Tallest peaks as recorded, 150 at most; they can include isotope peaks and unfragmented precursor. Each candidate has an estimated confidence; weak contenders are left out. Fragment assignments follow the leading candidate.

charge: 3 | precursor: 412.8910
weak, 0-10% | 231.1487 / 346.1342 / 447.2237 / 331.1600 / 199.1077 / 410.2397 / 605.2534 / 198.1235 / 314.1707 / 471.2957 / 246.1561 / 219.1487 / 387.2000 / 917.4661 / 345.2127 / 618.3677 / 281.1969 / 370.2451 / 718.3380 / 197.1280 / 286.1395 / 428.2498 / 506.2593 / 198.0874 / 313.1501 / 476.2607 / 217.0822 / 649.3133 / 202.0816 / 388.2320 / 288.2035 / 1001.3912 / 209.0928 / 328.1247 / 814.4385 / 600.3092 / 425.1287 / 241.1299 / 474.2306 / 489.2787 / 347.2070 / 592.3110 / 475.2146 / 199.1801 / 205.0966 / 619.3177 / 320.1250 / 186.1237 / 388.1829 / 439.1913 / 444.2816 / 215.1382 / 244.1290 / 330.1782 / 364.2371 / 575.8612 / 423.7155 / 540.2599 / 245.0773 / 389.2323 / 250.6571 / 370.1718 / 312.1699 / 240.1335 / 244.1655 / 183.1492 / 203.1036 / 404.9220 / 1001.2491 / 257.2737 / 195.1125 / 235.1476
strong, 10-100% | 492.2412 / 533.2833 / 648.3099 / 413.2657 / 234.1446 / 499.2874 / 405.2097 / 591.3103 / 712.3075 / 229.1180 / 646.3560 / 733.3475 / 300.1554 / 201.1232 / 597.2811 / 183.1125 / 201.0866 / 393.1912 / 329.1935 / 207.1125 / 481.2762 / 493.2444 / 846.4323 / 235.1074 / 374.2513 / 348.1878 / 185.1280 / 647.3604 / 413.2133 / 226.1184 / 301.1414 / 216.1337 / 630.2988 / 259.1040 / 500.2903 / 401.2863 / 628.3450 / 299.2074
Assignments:
492.2412 → y5
234.1446 → y2
499.2874 → b5
405.2097 → y4
591.3103 → y6
646.3560 → b6
300.1554 → internal AVE
183.1125 → b2-NH3
481.2762 → b5-H2O
493.2444 → y5 13C
348.1878 → y3
647.3604 → b6 13C
226.1184 → internal VSG-H2O
216.1337 → y2-H2O
259.1040 → internal SGN
500.2903 → b5 13C
628.3450 → b6-H2O
299.2074 → b3
346.1342 → internal SGNS
447.2237 → internal VEAF
331.1600 → y3-NH3
410.2397 → b4-H2O
471.2957 → a5
387.2000 → y4-H2O
281.1969 → b3-H2O
428.2498 → b4
814.4385 → b8-H2O
474.2306 → y5-H2O
592.3110 → y6 13C
475.2146 → y5-NH3
388.1829 → y4-NH3
244.1290 → internal VSG
330.1782 → y3-H2O
235.1476 → y2 13C
Sequences that fit: {"KAVEAFVSGNSK": "99%"}
PTMs: none
Molecular formula: C54H89N15O18
Calculated monoisotopic mass: 1235.6510 Da
Precursor error: +0.1 ppm
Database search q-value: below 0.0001
Protein: Transcriptional regulator, putative (CT0903, Q8KDZ1)
Position in protein: 171-182
Protein's organism: Chlorobaculum tepidum
Neutral mass: 1235.651 Da
Further peaks fit a co-eluting peptide: LDGFAM(ox)R (2+), giving b2 229.1180, b3 286.1395, y3 393.1912, y4 540.2599, y5 597.2811, y6 712.3075

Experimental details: Origin (species): Chlorobaculum tepidum TLS. Conditions of this sample: material: whole cell lysate; time: 20 hours post incubation. The digesting enzyme was trypsin. Acquired with HCD fragmentation.